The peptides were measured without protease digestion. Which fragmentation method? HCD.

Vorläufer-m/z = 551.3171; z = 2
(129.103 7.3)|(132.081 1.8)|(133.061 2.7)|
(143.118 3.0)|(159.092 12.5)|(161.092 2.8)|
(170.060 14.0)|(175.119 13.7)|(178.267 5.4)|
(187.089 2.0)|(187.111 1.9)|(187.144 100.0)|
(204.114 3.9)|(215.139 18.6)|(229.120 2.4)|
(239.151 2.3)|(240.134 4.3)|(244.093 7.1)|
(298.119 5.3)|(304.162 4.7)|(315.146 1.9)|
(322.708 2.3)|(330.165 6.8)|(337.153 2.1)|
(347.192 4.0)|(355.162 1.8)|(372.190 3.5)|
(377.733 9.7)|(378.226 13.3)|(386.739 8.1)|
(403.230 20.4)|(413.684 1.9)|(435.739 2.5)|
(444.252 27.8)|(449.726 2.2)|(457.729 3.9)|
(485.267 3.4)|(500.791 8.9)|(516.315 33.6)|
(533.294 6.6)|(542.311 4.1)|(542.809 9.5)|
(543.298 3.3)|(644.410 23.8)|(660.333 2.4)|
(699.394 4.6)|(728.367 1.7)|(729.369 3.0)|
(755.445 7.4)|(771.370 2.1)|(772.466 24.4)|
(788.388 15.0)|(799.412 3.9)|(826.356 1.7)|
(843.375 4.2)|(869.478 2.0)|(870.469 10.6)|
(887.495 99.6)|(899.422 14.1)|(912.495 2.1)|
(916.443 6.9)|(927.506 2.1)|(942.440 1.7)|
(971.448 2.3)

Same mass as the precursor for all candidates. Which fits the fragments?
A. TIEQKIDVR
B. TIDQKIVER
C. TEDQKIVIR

B: TIDQKIVER. For the b and y ions, the match counts are 6 for A, 14 for B and 3 for C.

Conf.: 0.99
Explained peaks: {"187.144": "a2", "887.495": "y7", "516.315": "y4", "444.252": "y7^2", "772.466": "y6", "644.410": "y5", "403.230": "y3", "215.139": "b2", "175.119": "y1", "378.226": "y6-NH3^2", "870.469": "y7-NH3", "377.733": "y6-H2O^2", "542.809": "prec-NH3^2", "500.791": "y8^2", "386.739": "y6^2", "755.445": "y6-NH3", "244.093": "int. DQ", "330.165": "b3", "304.162": "y2", "542.311": "prec-H2O^2", "372.190": "int. DQK", "435.739": "y7-NH3^2", "229.120": "int. ID", "322.708": "y5^2", "927.506": "b8", "869.478": "y7-H2O"}